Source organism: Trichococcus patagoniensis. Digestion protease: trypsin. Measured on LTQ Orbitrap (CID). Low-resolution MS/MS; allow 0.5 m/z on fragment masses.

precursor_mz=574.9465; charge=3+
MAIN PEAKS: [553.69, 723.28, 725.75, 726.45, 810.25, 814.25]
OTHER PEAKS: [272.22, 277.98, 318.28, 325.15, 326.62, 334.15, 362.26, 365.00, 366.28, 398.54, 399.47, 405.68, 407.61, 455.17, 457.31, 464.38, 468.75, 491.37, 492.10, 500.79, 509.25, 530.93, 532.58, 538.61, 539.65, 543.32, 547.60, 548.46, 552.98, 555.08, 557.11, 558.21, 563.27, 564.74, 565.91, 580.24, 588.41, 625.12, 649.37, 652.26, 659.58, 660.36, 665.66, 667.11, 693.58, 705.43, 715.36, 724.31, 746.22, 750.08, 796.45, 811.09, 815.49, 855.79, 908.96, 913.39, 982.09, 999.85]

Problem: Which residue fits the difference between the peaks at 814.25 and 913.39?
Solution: Taking the difference yields 99.14, in agreement with valine (V), residue mass 99.07.

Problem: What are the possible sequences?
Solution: (-17.03)-QLRQASM(+15.99)VSASDM(+15.99)KR (firm, 99%)

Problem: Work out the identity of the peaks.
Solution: 652.26: y5, 723.28: y6, 810.25: y7, 455.17: y8^2, 509.25: b4, 580.24: b5, 814.25: b7, 407.61: b7^2, 913.39: b8, 457.31: b8^2, 649.37: b6-H2O, 724.31: y6 M+1, 811.09: y7 M+1

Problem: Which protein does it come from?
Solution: Large ribosomal subunit protein bL35 (rpmI, A0A2T5IR04), residues 43 to 57.

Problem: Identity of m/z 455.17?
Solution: The peak at m/z 455.17 comes from y8^2, that is, the last 8 residues (VSASDMKR), charge 2+.

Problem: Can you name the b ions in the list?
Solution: b4, b5, b7 and b8.

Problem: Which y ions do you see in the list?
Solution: y5, y6, y7 and y8.